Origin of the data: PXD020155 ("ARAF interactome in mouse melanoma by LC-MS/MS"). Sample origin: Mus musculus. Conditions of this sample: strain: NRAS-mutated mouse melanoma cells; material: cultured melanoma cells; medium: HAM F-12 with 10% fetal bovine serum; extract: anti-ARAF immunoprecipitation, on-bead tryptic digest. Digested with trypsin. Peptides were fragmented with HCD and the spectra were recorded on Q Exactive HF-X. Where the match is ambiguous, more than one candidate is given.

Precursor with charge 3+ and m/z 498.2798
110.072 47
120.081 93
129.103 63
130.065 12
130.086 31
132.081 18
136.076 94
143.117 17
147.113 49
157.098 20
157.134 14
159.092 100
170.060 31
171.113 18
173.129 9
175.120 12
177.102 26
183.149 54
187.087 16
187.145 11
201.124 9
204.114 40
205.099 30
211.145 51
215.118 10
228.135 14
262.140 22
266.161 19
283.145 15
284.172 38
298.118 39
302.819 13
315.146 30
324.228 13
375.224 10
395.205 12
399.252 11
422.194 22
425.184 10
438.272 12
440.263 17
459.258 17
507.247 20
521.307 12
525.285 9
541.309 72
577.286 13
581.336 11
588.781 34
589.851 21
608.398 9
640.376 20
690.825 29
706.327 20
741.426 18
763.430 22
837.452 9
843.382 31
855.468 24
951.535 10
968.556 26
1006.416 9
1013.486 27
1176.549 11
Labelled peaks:
| m/z | ion |
|---|---|
| 147.113 | y1 +K |
| 284.172 | y2 +H |
| 440.263 | y4 +GV |
| 541.309 | y5 +T |
| 640.376 | y6 +V |
| 741.426 | y7 +T |
| 855.468 | y8 +N |
| 968.556 | y9 +L |
| 589.851 | y11^2 +PL |
| 315.146 | b2 +WQ |
| 525.285 | b4 +PL |
| 129.103 | y1-H2O |
| 130.086 | y1-NH3 |
| 266.161 | y2-H2O |
| 837.452 | y8-H2O |
| 951.535 | y9-NH3 |
| 581.336 | y11-NH3^2 |
| 298.118 | b2-NH3 |
| 324.228 | int(PLL) |
| 395.205 | int(TGVH) |
| 438.272 | int(PLLN) |
| 110.072 | imm H |
| 159.092 | imm W |
ID: WQPLLNTVTGVHK
How sure: 99%
Calculated mass: 1491.8198 Da; Intensity explained: 42%; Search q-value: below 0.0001; Precursor neutral mass: 1491.818 Da; Residues the ladder does not order: W1-Q2, P3-L4, G10-V11
Likely interfering peptide: LGFYGLHESDLDK, charge 3, m/z 498.58; its peaks: b2 171.113, y2 262.140, y3 375.224, y5 577.286, y6 706.327, y7 843.382, y9 1013.486, y10 1176.549